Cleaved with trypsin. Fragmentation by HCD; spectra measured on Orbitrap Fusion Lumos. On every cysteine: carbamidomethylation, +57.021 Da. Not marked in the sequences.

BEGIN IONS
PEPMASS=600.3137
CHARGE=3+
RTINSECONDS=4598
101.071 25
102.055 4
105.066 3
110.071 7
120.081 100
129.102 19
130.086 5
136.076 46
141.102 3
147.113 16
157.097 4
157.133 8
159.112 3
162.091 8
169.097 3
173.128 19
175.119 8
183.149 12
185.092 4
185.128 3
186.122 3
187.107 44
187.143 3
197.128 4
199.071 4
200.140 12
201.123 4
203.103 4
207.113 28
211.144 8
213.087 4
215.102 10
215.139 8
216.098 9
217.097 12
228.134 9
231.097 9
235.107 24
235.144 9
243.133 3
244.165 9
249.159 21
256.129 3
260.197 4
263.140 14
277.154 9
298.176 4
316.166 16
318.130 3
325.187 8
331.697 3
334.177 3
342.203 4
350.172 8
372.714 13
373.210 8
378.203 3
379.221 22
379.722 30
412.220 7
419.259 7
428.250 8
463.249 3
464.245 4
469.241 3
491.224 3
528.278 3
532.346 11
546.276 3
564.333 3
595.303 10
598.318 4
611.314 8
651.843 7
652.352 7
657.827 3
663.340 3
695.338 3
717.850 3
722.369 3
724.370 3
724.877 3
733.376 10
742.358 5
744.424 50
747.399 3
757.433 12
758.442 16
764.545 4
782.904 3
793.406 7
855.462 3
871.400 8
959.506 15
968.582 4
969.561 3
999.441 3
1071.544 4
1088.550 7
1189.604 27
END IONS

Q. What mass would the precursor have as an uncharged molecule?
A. 1797.919 Da, obtained as 3 × (m/z − 1.00728).

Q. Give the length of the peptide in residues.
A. 16 residues long.

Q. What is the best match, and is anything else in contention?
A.
* FSVYITESQPDLSGKK [99%]

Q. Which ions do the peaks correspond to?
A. imm F 120.081 | y7 744.424 | imm Y 136.076 | internal-SV 187.107 | a2 207.113 | y11 1189.604 | imm Q 101.071 | b2 235.107 | internal-YI-CO 249.159 | y1-H2O 129.102 | internal-LS-CO 173.128 | b3-H2O 316.166 | y1 147.113 | y9 959.506 | internal-VY 263.140 | y7^2 372.714 | b2-H2O 217.097 | y5 532.346 | y13^2 733.376 | y11^2 595.303 | internal-TE 231.097 | internal-SQ 216.098 | internal-YI 277.154 | internal-VY-CO 235.144 | internal-IT 215.139 | internal-SVY 350.172 | y10 1088.550 | y4 419.259 | y12^2 651.843 | y1-NH3 130.086 | y10-NH3 1071.544 | internal-PDLSGK 598.318 | internal-IT-H2O 197.128 | internal-PD-CO 185.092 | internal-PD 213.087 | imm E 102.055 | internal-LS 201.123 | internal-TE-CO 203.103 | b3 334.177 | internal-SV-H2O 169.097 | internal-YIT 378.203 | y14^2 782.904 | internal-GK 186.122 | internal-IT-CO 187.143 | y8-NH3 855.462 | y13-NH3^2 724.877 | y13-H2O^2 724.370 | internal-SV-CO 159.112 | internal-TES 318.130 | internal-SVYI 463.249

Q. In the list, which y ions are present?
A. y1, y4, y5, y7, y9, y10, y11, y12, y13 and y14.

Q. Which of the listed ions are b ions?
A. b2 and b3.